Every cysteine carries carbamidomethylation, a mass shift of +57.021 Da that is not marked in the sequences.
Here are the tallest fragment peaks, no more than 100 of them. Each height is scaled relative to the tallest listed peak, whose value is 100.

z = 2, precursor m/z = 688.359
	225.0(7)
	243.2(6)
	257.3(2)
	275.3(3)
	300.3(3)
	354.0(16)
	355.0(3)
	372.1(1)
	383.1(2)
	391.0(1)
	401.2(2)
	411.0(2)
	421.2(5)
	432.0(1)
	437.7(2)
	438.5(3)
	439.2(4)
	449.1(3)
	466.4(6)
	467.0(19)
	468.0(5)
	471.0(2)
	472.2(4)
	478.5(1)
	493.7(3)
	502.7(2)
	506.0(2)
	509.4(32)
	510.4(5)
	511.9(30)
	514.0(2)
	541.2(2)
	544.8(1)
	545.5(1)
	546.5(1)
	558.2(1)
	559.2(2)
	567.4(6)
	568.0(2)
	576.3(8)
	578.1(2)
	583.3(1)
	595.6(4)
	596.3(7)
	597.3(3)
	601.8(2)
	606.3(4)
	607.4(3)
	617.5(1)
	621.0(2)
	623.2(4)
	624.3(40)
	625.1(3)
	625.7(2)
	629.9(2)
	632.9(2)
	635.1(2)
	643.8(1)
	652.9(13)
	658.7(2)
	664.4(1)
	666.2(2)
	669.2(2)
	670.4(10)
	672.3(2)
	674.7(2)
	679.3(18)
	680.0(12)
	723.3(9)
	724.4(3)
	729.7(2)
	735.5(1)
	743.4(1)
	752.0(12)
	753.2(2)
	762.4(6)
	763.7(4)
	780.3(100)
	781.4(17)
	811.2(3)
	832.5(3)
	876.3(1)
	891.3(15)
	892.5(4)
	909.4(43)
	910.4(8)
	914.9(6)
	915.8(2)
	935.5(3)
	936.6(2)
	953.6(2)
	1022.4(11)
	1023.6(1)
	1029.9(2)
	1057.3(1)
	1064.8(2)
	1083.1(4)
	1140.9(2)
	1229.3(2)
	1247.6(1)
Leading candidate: [Gln->pyro-Glu]-QLELEGVDSFKK
How sure: 99%
Competing matches: none
Molecular formula: C62H98N14O21 | Theoretical neutral mass: 1374.7031 Da | Share of listed intensity explained: 69% | Bonds covered: 7 of 11 | Observed mass: 1374.703 Da | Order not shown by the fragments: Q1-L2, S9-K12
What each peak is: 225.0 is b2, 354.0 is b3, 355.0 is b3 isotope, 439.2 is a4, 449.1 is b4-H2O, 467.0 is b4, 468.0 is b4 isotope, 509.4 is y4, 510.4 is y4 isotope, 511.9 is y9++, 576.3 is y10++, 578.1 is b5-H2O, 596.3 is b5, 597.3 is b5 isotope, 624.3 is y5, 625.1 is y5 isotope, 635.1 is b6-H2O, 652.9 is b6, 679.3 is precursor-H2O++, 723.3 is y6, 724.4 is y6 isotope, 762.4 is y7-H2O, 780.3 is y7, 781.4 is y7 isotope, 891.3 is y8-H2O, 909.4 is y8, 910.4 is y8 isotope, 1022.4 is y9

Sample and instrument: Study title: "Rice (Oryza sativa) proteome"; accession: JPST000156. The material is from Oryza sativa. Sample conditions: material: undifferentiated cultured cells; extract: tryptic digest; fraction: SCX fraction 1. The proteins were cleaved with trypsin. Data were collected on LTQ Orbitrap. Expect fragment mass errors of up to 0.5 m/z.